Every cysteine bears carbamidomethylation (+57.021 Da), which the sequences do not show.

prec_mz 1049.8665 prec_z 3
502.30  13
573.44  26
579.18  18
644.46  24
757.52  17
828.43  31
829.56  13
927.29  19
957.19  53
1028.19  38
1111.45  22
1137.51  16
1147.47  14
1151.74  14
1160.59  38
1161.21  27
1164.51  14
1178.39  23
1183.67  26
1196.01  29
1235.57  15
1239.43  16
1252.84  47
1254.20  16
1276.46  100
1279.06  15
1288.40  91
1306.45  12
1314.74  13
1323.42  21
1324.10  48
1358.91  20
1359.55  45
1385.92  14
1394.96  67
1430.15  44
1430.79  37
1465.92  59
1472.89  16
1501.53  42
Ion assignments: 502.30 y6, 573.44 y7, 644.46 y8, 757.52 y9, 828.43 y10, 1183.67 y13, 1472.89 y16, 957.19 y20 2+, 1028.19 y22 2+, 1178.39 y26 2+, 1276.46 y28 2+, 1164.51 b13, 1235.57 b14, 1306.45 b15, 1160.59 b24 2+, 1196.01 b25 2+, 1252.84 b26 2+, 1288.40 b27 2+, 1324.10 b28 2+, 1359.55 b29 2+, 1394.96 b30 2+, 1430.15 b31 2+, 1465.92 b32 2+, 1501.53 b33 2+, 579.18 b6-H2O, 1137.51 b14-H3PO4, 1151.74 b24-H2O 2+, 1239.43 b27-H3PO4 2+, 1279.06 b27-H2O 2+, 1314.74 b28-H2O 2+, 1385.92 b30-H2O 2+, 1111.45 b23 2+ or b24-H3PO4 2+, 1147.47 b25-H3PO4 2+ or b13-NH3, 829.56 y10 M+1
Best match: TGS[+79.9663]GTLPVSAAAAAAQQIM[+15.9949]AAQQVAIAAAAAAAK
Match confidence: 60%
Other contenders: TGSGT[+79.9663]LPVSAAAAAAQQIM[+15.9949]AAQQVAIAAAAAAAK (15%); T[+79.9663]GSGTLPVSAAAAAAQQIM[+15.9949]AAQQVAIAAAAAAAK (10%); TGSGTLPVS[+79.9663]AAAAAAQQIM[+15.9949]AAQQVAIAAAAAAAK (5%)
These differ only in where the modification sits.

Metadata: The sample: organism: Chlamydomonas reinhardtii; material: cells; genotype: wild type; medium: photoautotrophic, nitrogen-deficient, air with 5% CO2. The digestion used trypsin. The instrument was LTQ Orbitrap. Expect fragment mass errors of up to 0.5 m/z.